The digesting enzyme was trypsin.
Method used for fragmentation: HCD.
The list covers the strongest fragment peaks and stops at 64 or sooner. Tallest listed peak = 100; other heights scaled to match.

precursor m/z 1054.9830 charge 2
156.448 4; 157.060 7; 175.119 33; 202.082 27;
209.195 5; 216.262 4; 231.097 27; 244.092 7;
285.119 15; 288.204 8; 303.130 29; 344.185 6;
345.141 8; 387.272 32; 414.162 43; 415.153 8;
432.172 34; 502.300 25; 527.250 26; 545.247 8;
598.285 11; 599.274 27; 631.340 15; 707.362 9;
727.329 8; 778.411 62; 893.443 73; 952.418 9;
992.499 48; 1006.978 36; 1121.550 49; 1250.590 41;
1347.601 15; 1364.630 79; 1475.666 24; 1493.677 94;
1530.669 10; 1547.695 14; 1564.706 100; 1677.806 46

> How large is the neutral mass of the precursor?
2107.951 Da [(m/z − 1.00728) × 2].

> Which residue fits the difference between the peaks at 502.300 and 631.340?
With a residue mass of 129.043, glutamate (E) matches the gap of 129.040.

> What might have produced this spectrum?
SNTELAENEEVDFEDVIR (confidence 0.99)

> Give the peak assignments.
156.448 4 n/a; 157.060 7 n/a; 175.119 33 y1; 202.082 27 b2;
209.195 5 n/a; 216.262 4 n/a; 231.097 27 internal TE; 244.092 7 internal EN;
285.119 15 b3-H2O; 288.204 8 y2; 303.130 29 b3; 344.185 6 n/a;
345.141 8 internal NTE; 387.272 32 y3; 414.162 43 b4-H2O; 415.153 8 b4-NH3;
432.172 34 b4; 502.300 25 y4; 527.250 26 b5-H2O; 545.247 8 n/a;
598.285 11 b6-H2O; 599.274 27 b6-NH3; 631.340 15 y5; 707.362 9 n/a;
727.329 8 b7-H2O; 778.411 62 y6; 893.443 73 y7; 952.418 9 n/a;
992.499 48 y8; 1006.978 36 n/a; 1121.550 49 y9; 1250.590 41 y10;
1347.601 15 y11-NH3; 1364.630 79 y11; 1475.666 24 y12-H2O; 1493.677 94 y12;
1530.669 10 n/a; 1547.695 14 y13-NH3; 1564.706 100 y13; 1677.806 46 y14